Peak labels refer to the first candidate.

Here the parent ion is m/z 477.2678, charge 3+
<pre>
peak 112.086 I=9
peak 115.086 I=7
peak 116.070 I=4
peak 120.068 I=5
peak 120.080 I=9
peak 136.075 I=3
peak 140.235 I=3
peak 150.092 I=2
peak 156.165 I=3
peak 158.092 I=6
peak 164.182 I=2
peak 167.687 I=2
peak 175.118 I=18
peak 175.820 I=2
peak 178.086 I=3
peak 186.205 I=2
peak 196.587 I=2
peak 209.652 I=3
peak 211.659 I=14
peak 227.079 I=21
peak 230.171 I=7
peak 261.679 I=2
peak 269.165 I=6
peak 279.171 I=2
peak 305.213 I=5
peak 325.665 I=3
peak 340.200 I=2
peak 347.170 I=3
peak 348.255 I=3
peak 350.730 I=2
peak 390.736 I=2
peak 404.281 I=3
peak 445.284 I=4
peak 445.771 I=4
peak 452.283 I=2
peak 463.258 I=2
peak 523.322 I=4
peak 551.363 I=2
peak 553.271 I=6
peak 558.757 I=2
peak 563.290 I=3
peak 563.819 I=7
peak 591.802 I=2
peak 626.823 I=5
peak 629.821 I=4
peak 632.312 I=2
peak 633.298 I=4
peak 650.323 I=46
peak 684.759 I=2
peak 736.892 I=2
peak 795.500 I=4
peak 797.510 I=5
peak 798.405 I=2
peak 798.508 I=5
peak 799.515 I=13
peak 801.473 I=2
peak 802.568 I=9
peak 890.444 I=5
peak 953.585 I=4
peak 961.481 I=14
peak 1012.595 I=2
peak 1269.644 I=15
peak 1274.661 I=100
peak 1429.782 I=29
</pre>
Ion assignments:
| m/z | ion |
|---|---|
| 175.118 | y1 |
| 553.271 | y5 |
| 650.323 | y6 |
| 325.665 | y6²⁺ |
| 452.283 | b1 |
| 523.322 | b2 |
| 390.736 | b4²⁺ |
| 158.092 | y1-NH3 |
| 632.312 | y6-H2O |
| 633.298 | y6-NH3 |
| 890.444 | y8-NH3 |
| 961.481 | y9-NH3 |
| 1429.782 | precursor |
| 112.086 | Imm-R-NH3 |
| 120.080 | Imm-F |
| 136.075 | Imm-Y |
| 305.213 | intact tag |
Match: [+304.2071]-FATRPGGYTR 99%
Monoisotopic mass: 1428.7798 Da | Matched intensity: 36% | Cleavages seen: 5 of 9 | Order not fixed by the main ion series: T3-R4, G6-T9

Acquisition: Digestion protease: trypsin. The spectra were recorded on Orbitrap Exploris 480. Peaks come from MaxQuant's processed lists, in which most multiply charged fragments are given as 1+.